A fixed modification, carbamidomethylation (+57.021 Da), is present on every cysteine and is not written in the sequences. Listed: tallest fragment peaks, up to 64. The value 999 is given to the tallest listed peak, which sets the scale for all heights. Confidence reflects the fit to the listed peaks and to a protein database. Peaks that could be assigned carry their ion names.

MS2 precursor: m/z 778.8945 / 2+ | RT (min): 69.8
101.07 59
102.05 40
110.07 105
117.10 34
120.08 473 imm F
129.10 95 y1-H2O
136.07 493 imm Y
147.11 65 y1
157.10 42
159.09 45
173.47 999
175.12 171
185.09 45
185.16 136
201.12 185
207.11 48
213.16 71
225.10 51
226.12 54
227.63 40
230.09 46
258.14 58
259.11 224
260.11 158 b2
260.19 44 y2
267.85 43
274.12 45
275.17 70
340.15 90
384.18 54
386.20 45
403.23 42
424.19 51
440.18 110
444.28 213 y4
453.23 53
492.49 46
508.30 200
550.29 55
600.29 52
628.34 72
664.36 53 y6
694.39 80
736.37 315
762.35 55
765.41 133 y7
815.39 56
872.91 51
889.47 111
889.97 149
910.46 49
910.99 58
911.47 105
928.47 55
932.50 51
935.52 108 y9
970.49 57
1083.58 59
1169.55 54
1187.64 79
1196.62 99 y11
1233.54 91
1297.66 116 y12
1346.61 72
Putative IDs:
- VCTNFGITGYPSLK	0.99
Elemental formula: C70H109N17O21S
Intensity explained: 29%
Source protein: Sulfhydryl oxidase 1 (H4Q32_007528, A0ABQ8MI32)
Organism: Labeo rohita

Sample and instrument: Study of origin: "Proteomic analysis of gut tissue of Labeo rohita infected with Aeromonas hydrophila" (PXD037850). Sample: Labeo rohita. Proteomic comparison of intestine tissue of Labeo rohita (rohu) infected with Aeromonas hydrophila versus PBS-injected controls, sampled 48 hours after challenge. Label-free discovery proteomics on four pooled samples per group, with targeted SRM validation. Conditions of this sample: material: intestine tissue; treatment: vehicle (PBS injection); time: 48 hours post infection. Proteins were proteolysed with trypsin. Instrument used: Orbitrap Fusion. Fragmentation used: HCD.